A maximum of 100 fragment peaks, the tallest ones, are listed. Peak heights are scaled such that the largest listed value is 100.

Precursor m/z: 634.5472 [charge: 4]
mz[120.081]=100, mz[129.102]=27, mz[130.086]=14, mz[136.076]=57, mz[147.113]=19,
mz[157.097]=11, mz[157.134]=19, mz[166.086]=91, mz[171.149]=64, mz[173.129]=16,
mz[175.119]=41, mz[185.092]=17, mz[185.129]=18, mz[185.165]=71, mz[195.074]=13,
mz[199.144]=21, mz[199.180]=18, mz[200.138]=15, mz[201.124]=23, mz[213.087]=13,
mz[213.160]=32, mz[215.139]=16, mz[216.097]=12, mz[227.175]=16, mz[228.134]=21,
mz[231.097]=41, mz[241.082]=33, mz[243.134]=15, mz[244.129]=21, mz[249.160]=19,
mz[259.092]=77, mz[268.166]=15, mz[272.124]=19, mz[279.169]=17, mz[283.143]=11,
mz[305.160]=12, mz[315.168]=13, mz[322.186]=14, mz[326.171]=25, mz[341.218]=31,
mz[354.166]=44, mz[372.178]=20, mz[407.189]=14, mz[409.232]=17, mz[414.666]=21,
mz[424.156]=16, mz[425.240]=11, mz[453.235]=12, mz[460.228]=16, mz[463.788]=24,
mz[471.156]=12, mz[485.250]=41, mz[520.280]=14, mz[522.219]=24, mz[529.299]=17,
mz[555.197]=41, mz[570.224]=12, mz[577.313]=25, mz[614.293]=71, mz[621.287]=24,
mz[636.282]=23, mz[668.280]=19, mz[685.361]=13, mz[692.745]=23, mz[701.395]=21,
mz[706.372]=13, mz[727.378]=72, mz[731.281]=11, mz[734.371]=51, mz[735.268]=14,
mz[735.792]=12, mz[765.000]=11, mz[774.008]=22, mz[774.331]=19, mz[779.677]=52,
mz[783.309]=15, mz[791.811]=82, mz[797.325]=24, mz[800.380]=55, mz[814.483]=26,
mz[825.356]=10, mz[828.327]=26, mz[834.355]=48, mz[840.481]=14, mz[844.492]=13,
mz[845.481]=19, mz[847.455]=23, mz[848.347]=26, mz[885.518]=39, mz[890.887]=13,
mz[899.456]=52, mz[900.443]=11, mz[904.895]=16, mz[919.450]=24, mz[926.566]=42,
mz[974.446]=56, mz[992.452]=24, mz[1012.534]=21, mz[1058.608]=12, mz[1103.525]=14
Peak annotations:
ion	m/z
y1	175.119
y2	322.186
y3	485.250
y4	614.293
y5	727.378
y19 3+	779.677
b2	199.144
b10 2+	570.224
b14 2+	791.811
b15 2+	848.347
b16 2+	904.895
y2-NH3	305.160
a2	171.149
internal VTN	315.168
internal NLL	341.218
imm(F)	120.081
imm(Y)	136.076
Candidate sequences: {"VVTNYNSAHDQNSNLLIEYFR with a calcium ion in place of two protons (+37.947 Da) (unlocalised)": "40%"}

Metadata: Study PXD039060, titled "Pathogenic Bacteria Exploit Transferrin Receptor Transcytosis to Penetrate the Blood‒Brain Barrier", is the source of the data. Taxonomy: Homo sapiens. Sample details: strain: HBMEC (human brain microvascular endothelial cells). Digested with trypsin. Instrument used: Q Exactive HF. Fragmentation used: HCD.